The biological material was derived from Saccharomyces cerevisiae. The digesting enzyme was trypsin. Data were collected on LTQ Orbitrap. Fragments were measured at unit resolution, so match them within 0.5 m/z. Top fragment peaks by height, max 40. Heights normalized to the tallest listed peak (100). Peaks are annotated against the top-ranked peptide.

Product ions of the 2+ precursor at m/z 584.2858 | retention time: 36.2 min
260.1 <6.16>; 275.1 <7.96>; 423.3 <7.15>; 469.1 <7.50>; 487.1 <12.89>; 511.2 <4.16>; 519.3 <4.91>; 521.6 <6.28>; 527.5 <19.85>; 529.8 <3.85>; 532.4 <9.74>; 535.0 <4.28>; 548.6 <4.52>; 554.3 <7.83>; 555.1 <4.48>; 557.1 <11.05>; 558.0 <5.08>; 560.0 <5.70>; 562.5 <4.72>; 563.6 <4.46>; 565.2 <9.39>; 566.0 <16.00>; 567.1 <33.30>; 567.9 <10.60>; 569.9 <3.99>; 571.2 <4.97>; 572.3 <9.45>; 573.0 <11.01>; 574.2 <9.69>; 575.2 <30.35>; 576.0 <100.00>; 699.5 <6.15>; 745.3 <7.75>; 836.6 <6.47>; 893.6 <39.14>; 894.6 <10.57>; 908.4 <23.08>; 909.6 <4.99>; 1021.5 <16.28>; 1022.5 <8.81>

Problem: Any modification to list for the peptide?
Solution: Yes, it carries carbamidomethylation on C2.

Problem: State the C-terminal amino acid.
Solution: That is lysine (K).

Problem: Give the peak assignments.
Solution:
y7	893.6
precursor-18(2+)	575.2
b7	908.4
y8(2+)	527.5
b8	1021.5
y7 13C	894.6
b5-17	565.2
b8 13C	1022.5
b2	275.1
a5	554.3
b6	745.3
b4	469.1
y3	423.3
y6	836.6
y2	260.1
y5	699.5
b7 13C	909.6

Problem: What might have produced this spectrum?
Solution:
- NC[Carbamidomethyl]GHIYYIK	0.99

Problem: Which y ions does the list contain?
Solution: y2, y3, y5, y6, y7 and y8.